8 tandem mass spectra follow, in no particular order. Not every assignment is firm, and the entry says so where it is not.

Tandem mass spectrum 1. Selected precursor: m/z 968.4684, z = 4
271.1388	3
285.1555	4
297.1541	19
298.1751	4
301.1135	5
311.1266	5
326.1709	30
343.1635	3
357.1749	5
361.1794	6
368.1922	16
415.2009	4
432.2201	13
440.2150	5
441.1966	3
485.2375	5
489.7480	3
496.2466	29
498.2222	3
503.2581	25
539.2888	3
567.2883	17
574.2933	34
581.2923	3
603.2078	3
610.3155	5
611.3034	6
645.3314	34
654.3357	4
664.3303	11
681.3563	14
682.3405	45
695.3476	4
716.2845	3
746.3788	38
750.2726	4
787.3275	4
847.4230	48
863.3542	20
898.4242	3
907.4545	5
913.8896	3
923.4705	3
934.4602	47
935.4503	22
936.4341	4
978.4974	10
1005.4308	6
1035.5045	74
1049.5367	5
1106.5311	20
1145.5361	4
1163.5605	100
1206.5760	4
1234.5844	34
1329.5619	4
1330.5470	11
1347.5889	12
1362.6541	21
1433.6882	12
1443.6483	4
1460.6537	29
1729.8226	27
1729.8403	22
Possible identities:
1) FADDDWLAANDLLPEVNGLAPQAAQAGATSTTAAAADAR picked at isotope +1: about even
2) FADDDWLAANDLLPEVN[+0.9840]GLAPQAAQAGATSTTAAAADAR: about even
Protein: Cystathionine beta-synthase (BJF96_g3235, A0A444RSI8)
Species: Verticillium dahliae
Observed mass: 3869.844 Da (M+1 peak)
Peak assignments (top candidate):
271.1388	3	int. VNG
285.1555	4	int. NGL
297.1541	19	int. APQ
298.1751	4	?
301.1135	5	int. AND
311.1266	5	?
326.1709	30	int. PEV
343.1635	3	?
357.1749	5	?
361.1794	6	y3
368.1922	16	int. APQA
415.2009	4	?
432.2201	13	y4
440.2150	5	int. PEVN
441.1966	3	?
485.2375	5	y5-H2O
489.7480	3	?
496.2466	29	int. PQAAQ
498.2222	3	?
503.2581	25	y5
539.2888	3	?
567.2883	17	int. PQAAQA
574.2933	34	y6
581.2923	3	?
603.2078	3	?
610.3155	5	int. PEVNGL
611.3034	6	?
645.3314	34	y7
654.3357	4	?
664.3303	11	?
681.3563	14	?
682.3405	45	?
695.3476	4	?
716.2845	3	?
746.3788	38	y8
750.2726	4	b6
787.3275	4	?
847.4230	48	y9
863.3542	20	b7
898.4242	3	?
907.4545	5	?
913.8896	3	?
923.4705	3	?
934.4602	47	y10
935.4503	22	?
936.4341	4	?
978.4974	10	?
1005.4308	6	b9
1035.5045	74	y11
1049.5367	5	?
1106.5311	20	y12
1145.5361	4	y13-H2O
1163.5605	100	y13
1206.5760	4	?
1234.5844	34	y14
1329.5619	4	b12-H2O
1330.5470	11	b12-NH3
1347.5889	12	b12
1362.6541	21	y15
1433.6882	12	y16
1443.6483	4	b13-NH3
1460.6537	29	b13
1729.8226	27	?
1729.8403	22	y19

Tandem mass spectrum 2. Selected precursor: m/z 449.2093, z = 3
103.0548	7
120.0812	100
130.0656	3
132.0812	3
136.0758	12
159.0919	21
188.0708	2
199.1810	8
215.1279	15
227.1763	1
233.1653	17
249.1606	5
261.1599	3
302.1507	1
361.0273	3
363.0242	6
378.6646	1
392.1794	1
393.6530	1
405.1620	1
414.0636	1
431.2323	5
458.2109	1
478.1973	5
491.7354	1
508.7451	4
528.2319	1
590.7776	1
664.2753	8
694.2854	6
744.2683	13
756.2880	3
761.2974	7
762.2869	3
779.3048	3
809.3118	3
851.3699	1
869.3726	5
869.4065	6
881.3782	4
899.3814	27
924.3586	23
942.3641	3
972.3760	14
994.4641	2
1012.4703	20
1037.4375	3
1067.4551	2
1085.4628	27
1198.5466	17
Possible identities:
1) FLLYDGSPLPW, carrying a calcium ion in place of two protons (+37.947 Da) at an undetermined site: highly likely
Observed mass: 1344.606 Da
Peak assignments:
103.0548	7	?
120.0812	100	imm. F
130.0656	3	?
132.0812	3	?
136.0758	12	imm. Y
159.0919	21	imm. W
188.0708	2	?
199.1810	8	int. LL-CO
215.1279	15	?
227.1763	1	int. LL
233.1653	17	a2
249.1606	5	?
261.1599	3	b2
302.1507	1	y2
361.0273	3	?
363.0242	6	?
378.6646	1	?
392.1794	1	?
393.6530	1	?
405.1620	1	?
414.0636	1	?
431.2323	5	?
458.2109	1	?
478.1973	5	?
491.7354	1	?
508.7451	4	?
528.2319	1	?
590.7776	1	?
664.2753	8	?
694.2854	6	?
744.2683	13	?
756.2880	3	?
761.2974	7	?
762.2869	3	?
779.3048	3	?
809.3118	3	y7
851.3699	1	?
869.3726	5	?
869.4065	6	?
881.3782	4	?
899.3814	27	?
924.3586	23	?
942.3641	3	?
972.3760	14	y8
994.4641	2	?
1012.4703	20	?
1037.4375	3	?
1067.4551	2	y9-H2O
1085.4628	27	y9
1198.5466	17	y10

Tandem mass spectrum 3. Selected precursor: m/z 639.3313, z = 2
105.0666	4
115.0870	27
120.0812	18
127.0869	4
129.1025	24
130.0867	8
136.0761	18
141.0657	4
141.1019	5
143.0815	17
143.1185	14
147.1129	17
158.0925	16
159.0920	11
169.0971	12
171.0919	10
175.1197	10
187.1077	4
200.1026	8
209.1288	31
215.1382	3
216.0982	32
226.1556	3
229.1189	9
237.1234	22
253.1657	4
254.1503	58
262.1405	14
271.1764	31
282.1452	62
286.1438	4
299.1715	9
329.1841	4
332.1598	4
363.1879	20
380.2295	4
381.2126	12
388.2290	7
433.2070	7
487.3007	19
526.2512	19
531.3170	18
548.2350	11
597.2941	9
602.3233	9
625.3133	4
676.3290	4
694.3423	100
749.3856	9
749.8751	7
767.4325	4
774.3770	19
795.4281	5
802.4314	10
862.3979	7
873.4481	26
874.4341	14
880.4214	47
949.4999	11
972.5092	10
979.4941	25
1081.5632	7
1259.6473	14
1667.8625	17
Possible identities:
1) [+57.0215]-QIVWPAYTDK: about even
Observed mass: 1276.648 Da
Peak assignments:
105.0666	4	?
115.0870	27	?
120.0812	18	?
127.0869	4	?
129.1025	24	y1-H2O
130.0867	8	y1-NH3
136.0761	18	imm. Y
141.0657	4	?
141.1019	5	int. PA-CO
143.0815	17	?
143.1185	14	?
147.1129	17	y1
158.0925	16	a1
159.0920	11	imm. W
169.0971	12	int. PA
171.0919	10	?
175.1197	10	?
187.1077	4	?
200.1026	8	?
209.1288	31	?
215.1382	3	?
216.0982	32	?
226.1556	3	?
229.1189	9	?
237.1234	22	?
253.1657	4	?
254.1503	58	?
262.1405	14	y2
271.1764	31	a2
282.1452	62	b2-NH3
286.1438	4	?
299.1715	9	b2
329.1841	4	?
332.1598	4	int. PAY
363.1879	20	y3
380.2295	4	b3-H2O
381.2126	12	b3-NH3
388.2290	7	?
433.2070	7	int. PAYT
487.3007	19	?
526.2512	19	y4
531.3170	18	?
548.2350	11	int. PAYTD
597.2941	9	y5
602.3233	9	?
625.3133	4	?
676.3290	4	y6-H2O
694.3423	100	y6
749.3856	9	?
749.8751	7	?
767.4325	4	?
774.3770	19	?
795.4281	5	?
802.4314	10	?
862.3979	7	?
873.4481	26	?
874.4341	14	?
880.4214	47	y7
949.4999	11	?
972.5092	10	?
979.4941	25	y8
1081.5632	7	?
1259.6473	14	?
1667.8625	17	?

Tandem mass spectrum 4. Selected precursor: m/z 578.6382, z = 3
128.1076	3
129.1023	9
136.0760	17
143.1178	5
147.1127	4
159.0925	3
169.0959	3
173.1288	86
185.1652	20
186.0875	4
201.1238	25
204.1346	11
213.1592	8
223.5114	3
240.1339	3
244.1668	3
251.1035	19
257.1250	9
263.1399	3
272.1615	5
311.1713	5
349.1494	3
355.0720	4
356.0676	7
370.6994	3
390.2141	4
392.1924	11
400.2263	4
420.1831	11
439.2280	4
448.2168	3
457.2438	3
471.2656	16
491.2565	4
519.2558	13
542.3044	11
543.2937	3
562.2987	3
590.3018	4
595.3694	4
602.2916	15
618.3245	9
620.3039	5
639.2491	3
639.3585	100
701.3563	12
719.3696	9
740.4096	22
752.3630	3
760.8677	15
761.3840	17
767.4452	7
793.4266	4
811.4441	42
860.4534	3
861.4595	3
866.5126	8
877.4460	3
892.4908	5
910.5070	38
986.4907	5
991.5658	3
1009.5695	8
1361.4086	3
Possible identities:
1) VLSTDNDKVAQATWGK picked at isotope +1: highly likely
Formula: C75H121N21O26
Protein: Eukaryotic translation initiation factor 3 subunit E (INT6, A0A2J8ET61)
Species: Verticillium dahliae
Observed mass: 1732.893 Da (M+1 peak)
Peak assignments:
128.1076	3	?
129.1023	9	y1-H2O
136.0760	17	?
143.1178	5	?
147.1127	4	y1
159.0925	3	imm. W
169.0959	3	?
173.1288	86	?
185.1652	20	a2
186.0875	4	?
201.1238	25	?
204.1346	11	y2
213.1592	8	b2
223.5114	3	?
240.1339	3	?
244.1668	3	?
251.1035	19	?
257.1250	9	?
263.1399	3	?
272.1615	5	?
311.1713	5	?
349.1494	3	?
355.0720	4	?
356.0676	7	?
370.6994	3	?
390.2141	4	y3
392.1924	11	?
400.2263	4	?
420.1831	11	?
439.2280	4	?
448.2168	3	?
457.2438	3	?
471.2656	16	?
491.2565	4	y4
519.2558	13	?
542.3044	11	?
543.2937	3	y10-H2O++
562.2987	3	y5
590.3018	4	?
595.3694	4	?
602.2916	15	?
618.3245	9	?
620.3039	5	?
639.2491	3	?
639.3585	100	?
701.3563	12	?
719.3696	9	?
740.4096	22	?
752.3630	3	y14-NH3++
760.8677	15	y14++
761.3840	17	y7
767.4452	7	?
793.4266	4	?
811.4441	42	?
860.4534	3	y8
861.4595	3	y8 iso1
866.5126	8	?
877.4460	3	?
892.4908	5	?
910.5070	38	?
986.4907	5	?
991.5658	3	?
1009.5695	8	?
1361.4086	3	?

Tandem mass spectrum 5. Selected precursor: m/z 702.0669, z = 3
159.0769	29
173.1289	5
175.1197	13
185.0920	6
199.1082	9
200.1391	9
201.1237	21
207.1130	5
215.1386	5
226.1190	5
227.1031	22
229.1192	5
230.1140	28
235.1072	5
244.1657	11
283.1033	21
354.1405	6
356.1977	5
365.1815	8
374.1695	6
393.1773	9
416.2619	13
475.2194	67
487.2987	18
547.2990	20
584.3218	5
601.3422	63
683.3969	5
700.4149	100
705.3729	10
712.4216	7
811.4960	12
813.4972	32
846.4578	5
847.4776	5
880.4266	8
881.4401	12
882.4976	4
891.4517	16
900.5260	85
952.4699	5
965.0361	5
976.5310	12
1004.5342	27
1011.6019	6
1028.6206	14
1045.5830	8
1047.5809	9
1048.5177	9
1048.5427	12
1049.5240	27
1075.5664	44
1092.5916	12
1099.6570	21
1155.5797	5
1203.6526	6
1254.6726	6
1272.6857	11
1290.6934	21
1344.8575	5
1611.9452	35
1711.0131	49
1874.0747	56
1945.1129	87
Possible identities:
1) SAAYVGRWIAKSLVNAGLAR picked at isotope +1: almost certain
Formula: C95H155N29O25
Observed mass: 2103.179 Da (M+1 peak)
Peak assignments:
159.0769	29	b2
173.1289	5	int. SL-CO
175.1197	13	y1
185.0920	6	?
199.1082	9	?
200.1391	9	int. AK
201.1237	21	int. SL
207.1130	5	int. AY-CO
215.1386	5	?
226.1190	5	?
227.1031	22	?
229.1192	5	?
230.1140	28	b3
235.1072	5	int. AY
244.1657	11	?
283.1033	21	?
354.1405	6	?
356.1977	5	?
365.1815	8	a4
374.1695	6	?
393.1773	9	b4
416.2619	13	y4
475.2194	67	?
487.2987	18	y5
547.2990	20	?
584.3218	5	y6-NH3
601.3422	63	y6
683.3969	5	?
700.4149	100	y7
705.3729	10	b7
712.4216	7	?
811.4960	12	?
813.4972	32	y8
846.4578	5	?
847.4776	5	?
880.4266	8	?
881.4401	12	?
882.4976	4	?
891.4517	16	b8
900.5260	85	y9
952.4699	5	?
965.0361	5	b19++
976.5310	12	a9
1004.5342	27	b9
1011.6019	6	y10-NH3
1028.6206	14	y10
1045.5830	8	?
1047.5809	9	a10
1048.5177	9	?
1048.5427	12	?
1049.5240	27	?
1075.5664	44	b10
1092.5916	12	?
1099.6570	21	y11
1155.5797	5	?
1203.6526	6	b11
1254.6726	6	?
1272.6857	11	b12-H2O
1290.6934	21	b12
1344.8575	5	?
1611.9452	35	y15
1711.0131	49	y16
1874.0747	56	y17
1945.1129	87	y18

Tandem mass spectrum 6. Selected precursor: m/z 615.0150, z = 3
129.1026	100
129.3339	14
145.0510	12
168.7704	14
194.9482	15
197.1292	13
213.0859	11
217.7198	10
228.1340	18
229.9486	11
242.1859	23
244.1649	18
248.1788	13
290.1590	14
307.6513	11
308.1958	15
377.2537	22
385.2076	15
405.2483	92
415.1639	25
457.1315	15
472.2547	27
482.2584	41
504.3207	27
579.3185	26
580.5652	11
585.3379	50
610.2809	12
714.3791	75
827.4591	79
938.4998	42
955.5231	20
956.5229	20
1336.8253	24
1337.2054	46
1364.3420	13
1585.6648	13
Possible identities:
1) [+57.0215]-VIDPPPIVQLEINNPK: more likely than not
Observed mass: 1842.023 Da
Peak assignments:
129.1026	100	a1
129.3339	14	?
145.0510	12	?
168.7704	14	?
194.9482	15	?
197.1292	13	?
213.0859	11	int. DP
217.7198	10	?
228.1340	18	int. VQ
229.9486	11	?
242.1859	23	a2
244.1649	18	y2
248.1788	13	?
290.1590	14	?
307.6513	11	?
308.1958	15	int. PPI
377.2537	22	?
385.2076	15	b3
405.2483	92	int. PPPI
415.1639	25	?
457.1315	15	?
472.2547	27	y4
482.2584	41	b4
504.3207	27	int. PPPIV
579.3185	26	b5
580.5652	11	?
585.3379	50	y5
610.2809	12	?
714.3791	75	y6
827.4591	79	y7
938.4998	42	y8-NH3
955.5231	20	y8
956.5229	20	y8 iso1
1336.8253	24	?
1337.2054	46	?
1364.3420	13	?
1585.6648	13	?

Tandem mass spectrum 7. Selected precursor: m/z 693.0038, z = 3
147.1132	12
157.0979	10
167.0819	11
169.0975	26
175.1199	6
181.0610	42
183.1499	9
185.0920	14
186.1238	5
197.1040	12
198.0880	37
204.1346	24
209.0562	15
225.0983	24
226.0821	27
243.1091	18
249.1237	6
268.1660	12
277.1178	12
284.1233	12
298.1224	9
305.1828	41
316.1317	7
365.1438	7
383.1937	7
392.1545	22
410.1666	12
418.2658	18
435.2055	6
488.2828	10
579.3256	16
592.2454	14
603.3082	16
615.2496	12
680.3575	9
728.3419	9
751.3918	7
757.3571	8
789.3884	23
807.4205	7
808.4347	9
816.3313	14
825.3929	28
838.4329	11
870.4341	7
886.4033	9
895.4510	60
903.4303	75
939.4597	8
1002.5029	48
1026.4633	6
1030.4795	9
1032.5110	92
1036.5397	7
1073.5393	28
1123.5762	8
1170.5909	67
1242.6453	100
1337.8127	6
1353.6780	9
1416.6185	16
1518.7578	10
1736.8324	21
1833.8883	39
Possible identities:
1) QNPSMFEPIHGSAFDITGK picked at isotope +1: almost certain
Formula: C92H138N24O29S
Protein: D-malate dehydrogenase (decarboxylating) (BJF96_g6587, A0A2J8BZI8)
Species: Verticillium dahliae
Observed mass: 2075.990 Da (M+1 peak)
Peak assignments:
147.1132	12	y1
157.0979	10	int. PS-CO
167.0819	11	int. PS-H2O
169.0975	26	?
175.1199	6	?
181.0610	42	?
183.1499	9	?
185.0920	14	int. PS
186.1238	5	y2-H2O
197.1040	12	?
198.0880	37	?
204.1346	24	y2
209.0562	15	?
225.0983	24	b2-H2O
226.0821	27	b2-NH3
243.1091	18	b2
249.1237	6	int. FE-CO
268.1660	12	?
277.1178	12	int. FE
284.1233	12	?
298.1224	9	int. PSM-H2O
305.1828	41	y3
316.1317	7	int. PSM
365.1438	7	?
383.1937	7	?
392.1545	22	?
410.1666	12	b4-NH3
418.2658	18	y4
435.2055	6	?
488.2828	10	?
579.3256	16	?
592.2454	14	int. PSMFE
603.3082	16	?
615.2496	12	?
680.3575	9	y6
728.3419	9	?
751.3918	7	y7
757.3571	8	?
789.3884	23	?
807.4205	7	?
808.4347	9	?
816.3313	14	b7-H2O
825.3929	28	y15++
838.4329	11	y8
870.4341	7	?
886.4033	9	b16++
895.4510	60	y9
903.4303	75	?
939.4597	8	?
1002.5029	48	?
1026.4633	6	b9-H2O
1030.4795	9	?
1032.5110	92	y10
1036.5397	7	?
1073.5393	28	?
1123.5762	8	?
1170.5909	67	?
1242.6453	100	y12
1337.8127	6	?
1353.6780	9	y13-H2O
1416.6185	16	?
1518.7578	10	y14
1736.8324	21	y16
1833.8883	39	y17

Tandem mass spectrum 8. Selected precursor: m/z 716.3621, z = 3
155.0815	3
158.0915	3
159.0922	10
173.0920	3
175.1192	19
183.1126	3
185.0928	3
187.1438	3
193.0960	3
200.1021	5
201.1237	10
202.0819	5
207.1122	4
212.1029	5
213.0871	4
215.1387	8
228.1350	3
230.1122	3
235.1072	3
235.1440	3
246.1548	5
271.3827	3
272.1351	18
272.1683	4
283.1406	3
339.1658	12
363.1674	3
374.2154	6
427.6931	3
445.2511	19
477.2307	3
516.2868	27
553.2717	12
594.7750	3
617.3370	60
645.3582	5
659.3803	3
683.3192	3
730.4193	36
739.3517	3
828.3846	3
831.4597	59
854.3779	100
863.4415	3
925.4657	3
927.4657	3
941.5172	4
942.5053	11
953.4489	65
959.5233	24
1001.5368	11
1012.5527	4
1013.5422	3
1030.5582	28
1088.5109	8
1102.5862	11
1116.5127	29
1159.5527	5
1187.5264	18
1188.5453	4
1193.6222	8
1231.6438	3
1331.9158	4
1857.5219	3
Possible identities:
1) RDPPSWDVYAQTLTAAQAR picked at isotope +1: almost certain
Formula: C94H144N28O30
Observed mass: 2146.064 Da (M+1 peak)
Peak assignments:
155.0815	3	int. TA-H2O
158.0915	3	y1-NH3
159.0922	10	imm. W
173.0920	3	int. TA
175.1192	19	y1
183.1126	3	?
185.0928	3	int. PS
187.1438	3	int. TL-CO
193.0960	3	?
200.1021	5	int. AQ
201.1237	10	?
202.0819	5	?
207.1122	4	int. YA-CO
212.1029	5	int. QT-H2O
213.0871	4	int. DP
215.1387	8	int. TL
228.1350	3	?
230.1122	3	int. QT
235.1072	3	int. YA
235.1440	3	?
246.1548	5	y2
271.3827	3	?
272.1351	18	b2
272.1683	4	?
283.1406	3	?
339.1658	12	?
363.1674	3	int. YAQ
374.2154	6	y3
427.6931	3	b7++
445.2511	19	y4
477.2307	3	b8++
516.2868	27	y5
553.2717	12	b5
594.7750	3	?
617.3370	60	y6
645.3582	5	?
659.3803	3	?
683.3192	3	?
730.4193	36	y7
739.3517	3	b6
828.3846	3	?
831.4597	59	y8
854.3779	100	b7
863.4415	3	?
925.4657	3	?
927.4657	3	?
941.5172	4	y9-H2O
942.5053	11	y9-NH3
953.4489	65	b8
959.5233	24	y9
1001.5368	11	?
1012.5527	4	y10-H2O
1013.5422	3	y10-NH3
1030.5582	28	y10
1088.5109	8	a9
1102.5862	11	?
1116.5127	29	b9
1159.5527	5	a10
1187.5264	18	b10
1188.5453	4	?
1193.6222	8	y11
1231.6438	3	?
1331.9158	4	?
1857.5219	3	?

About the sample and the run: Organism: Verticillium dahliae JR2. Cleaved with trypsin. The mass spectrometer used for acquisition was Q Exactive HF. Multiply charged fragments may be listed at their singly charged m/z, since the data were charge-deconvoluted.